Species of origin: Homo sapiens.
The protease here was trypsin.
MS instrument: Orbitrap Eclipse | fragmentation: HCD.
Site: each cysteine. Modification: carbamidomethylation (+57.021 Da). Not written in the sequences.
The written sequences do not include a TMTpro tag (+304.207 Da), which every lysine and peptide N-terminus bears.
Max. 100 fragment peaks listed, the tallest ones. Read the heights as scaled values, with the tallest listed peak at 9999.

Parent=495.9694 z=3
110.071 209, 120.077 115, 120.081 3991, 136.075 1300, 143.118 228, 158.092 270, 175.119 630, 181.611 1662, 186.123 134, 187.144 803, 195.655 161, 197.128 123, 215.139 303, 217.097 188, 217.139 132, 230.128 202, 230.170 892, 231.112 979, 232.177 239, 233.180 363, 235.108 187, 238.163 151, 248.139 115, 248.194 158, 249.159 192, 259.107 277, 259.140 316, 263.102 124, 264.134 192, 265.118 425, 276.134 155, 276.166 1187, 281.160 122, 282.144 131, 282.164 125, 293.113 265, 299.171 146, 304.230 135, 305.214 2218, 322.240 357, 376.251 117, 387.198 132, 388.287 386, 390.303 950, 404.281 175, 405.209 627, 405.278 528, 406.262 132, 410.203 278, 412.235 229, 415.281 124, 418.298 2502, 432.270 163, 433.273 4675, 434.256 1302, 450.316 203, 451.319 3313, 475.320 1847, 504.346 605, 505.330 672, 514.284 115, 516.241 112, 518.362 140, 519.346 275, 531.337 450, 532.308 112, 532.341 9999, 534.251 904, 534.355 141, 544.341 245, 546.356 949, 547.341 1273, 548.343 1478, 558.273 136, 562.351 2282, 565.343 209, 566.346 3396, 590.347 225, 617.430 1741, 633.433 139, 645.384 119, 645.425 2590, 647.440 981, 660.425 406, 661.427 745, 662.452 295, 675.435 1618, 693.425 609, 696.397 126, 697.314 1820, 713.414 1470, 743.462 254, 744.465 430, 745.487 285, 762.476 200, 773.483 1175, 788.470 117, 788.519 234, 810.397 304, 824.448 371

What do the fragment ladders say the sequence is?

Given a precursor m/z of 495.9694 and a charge of 3+, the neutral mass equals 1484.886 Da.

Beginning at water plus a proton (19.018), read the y ions from the C-terminus:
y1 451.319: +432.301 = K(+304.21)
y2 566.346: +115.027 = D
y3 713.414: +147.068 = F
Remainder from the last y ion to MH+: 772.48 = residues left unassigned

Series: b; read from: N-terminus; start: a proton (1.007):
b1 418.298: +417.291 = L/I with the terminal +304.21
b2 475.320: +57.022 = G
b3 532.341: +57.021 = G
b4 645.425: +113.084 = L/I
b5 773.483: +128.058 = Q
Subtract the last b ion from the whole peptide (MH+, less water): 694.40 = residues left unassigned

Peptide match LGGLQFDK; calc. mass 1484.885 Da. The masses do not tell L from I, so that choice is not read from the ladders.

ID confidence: high
Identified fragments: 532.341 b(3) | 120.081 imm(F) | 566.346 y(2) | 451.319 y(1) | 645.425 b(4) | 418.298 b(1) | 305.214 intact tag | 475.320 b(2) | 617.430 a(4) | 713.414 y(3) | 773.483 b(5) | 390.303 a(1) | 504.346 a(3) | 824.448 y(4)-NH3 | 745.487 a(5) | 412.235 y(4)-H2O^2+ | 235.108 FD-CO internal | 276.134 QF internal | 299.171 GLQ internal | 263.102 FD internal | 248.139 QF-CO internal